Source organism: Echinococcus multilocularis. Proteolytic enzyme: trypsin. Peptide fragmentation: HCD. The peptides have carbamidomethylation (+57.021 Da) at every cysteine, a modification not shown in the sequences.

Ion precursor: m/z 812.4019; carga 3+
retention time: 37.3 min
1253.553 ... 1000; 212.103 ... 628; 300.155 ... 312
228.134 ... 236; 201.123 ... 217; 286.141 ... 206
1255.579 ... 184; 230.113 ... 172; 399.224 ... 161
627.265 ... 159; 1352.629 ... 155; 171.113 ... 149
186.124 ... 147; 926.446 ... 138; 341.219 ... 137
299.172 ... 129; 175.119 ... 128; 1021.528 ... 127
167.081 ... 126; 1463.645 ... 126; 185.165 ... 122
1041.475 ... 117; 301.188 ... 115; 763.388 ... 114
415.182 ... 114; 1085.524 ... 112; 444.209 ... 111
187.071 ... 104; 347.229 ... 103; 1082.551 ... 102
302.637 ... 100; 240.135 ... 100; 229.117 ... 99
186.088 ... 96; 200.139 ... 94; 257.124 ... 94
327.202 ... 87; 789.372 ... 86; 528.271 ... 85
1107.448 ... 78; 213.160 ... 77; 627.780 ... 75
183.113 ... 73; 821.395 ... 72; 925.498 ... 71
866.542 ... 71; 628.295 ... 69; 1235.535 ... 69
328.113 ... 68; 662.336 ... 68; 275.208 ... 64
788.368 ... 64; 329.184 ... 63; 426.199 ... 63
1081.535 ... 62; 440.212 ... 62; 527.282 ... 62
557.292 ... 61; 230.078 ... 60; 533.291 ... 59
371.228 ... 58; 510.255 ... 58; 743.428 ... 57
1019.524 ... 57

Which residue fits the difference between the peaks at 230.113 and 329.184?
The observed gap, 99.071, agrees with the residue mass of valine (V), 99.068.

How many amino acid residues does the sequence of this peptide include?
The peptide is 22 residues long.

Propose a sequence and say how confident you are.
ASAVDIGELVQVPDDYTEEEKK, very high, 99%

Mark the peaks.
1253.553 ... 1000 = y10; 212.103 ... 628 = b3-H2O; 300.155 ... 312 = internal IGE
228.134 ... 236 = unknown; 201.123 ... 217 = unknown; 286.141 ... 206 = internal AVD
1255.579 ... 184 = unknown; 230.113 ... 172 = b3; 399.224 ... 161 = internal AVDI
627.265 ... 159 = unknown; 1352.629 ... 155 = y11; 171.113 ... 149 = unknown
186.124 ... 147 = unknown; 926.446 ... 138 = y7; 341.219 ... 137 = internal LVQ
299.172 ... 129 = unknown; 175.119 ... 128 = unknown; 1021.528 ... 127 = unknown
167.081 ... 126 = unknown; 1463.645 ... 126 = y12-NH3; 185.165 ... 122 = unknown
1041.475 ... 117 = y8; 301.188 ... 115 = a4; 763.388 ... 114 = y6
415.182 ... 114 = internal DIGE; 1085.524 ... 112 = unknown; 444.209 ... 111 = b5
187.071 ... 104 = unknown; 347.229 ... 103 = unknown; 1082.551 ... 102 = unknown
302.637 ... 100 = unknown; 240.135 ... 100 = unknown; 229.117 ... 99 = unknown
186.088 ... 96 = unknown; 200.139 ... 94 = unknown; 257.124 ... 94 = unknown
327.202 ... 87 = internal VQV; 789.372 ... 86 = unknown; 528.271 ... 85 = unknown
1107.448 ... 78 = unknown; 213.160 ... 77 = unknown; 627.780 ... 75 = unknown
183.113 ... 73 = unknown; 821.395 ... 72 = unknown; 925.498 ... 71 = unknown
866.542 ... 71 = unknown; 628.295 ... 69 = unknown; 1235.535 ... 69 = y10-H2O
328.113 ... 68 = internal PDD; 662.336 ... 68 = y5; 275.208 ... 64 = y2
788.368 ... 64 = unknown; 329.184 ... 63 = b4; 426.199 ... 63 = b5-H2O
1081.535 ... 62 = unknown; 440.212 ... 62 = internal QVPD; 527.282 ... 62 = unknown
557.292 ... 61 = b6; 230.078 ... 60 = unknown; 533.291 ... 59 = y4
371.228 ... 58 = unknown; 510.255 ... 58 = unknown; 743.428 ... 57 = unknown
1019.524 ... 57 = unknown

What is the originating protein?
Calcium binding mitochondrial carrier protein (EmuJ_001045600, A0A068YDT2), residues 158 to 179.

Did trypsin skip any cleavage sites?
1, on the C-terminal side of K21.

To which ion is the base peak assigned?
The ion y10 accounts for m/z 1253.553: the last 10 residues (PDDYTEEEKK), charge 1+.

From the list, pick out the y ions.
y2, y4, y5, y6, y7, y8, y10 and y11.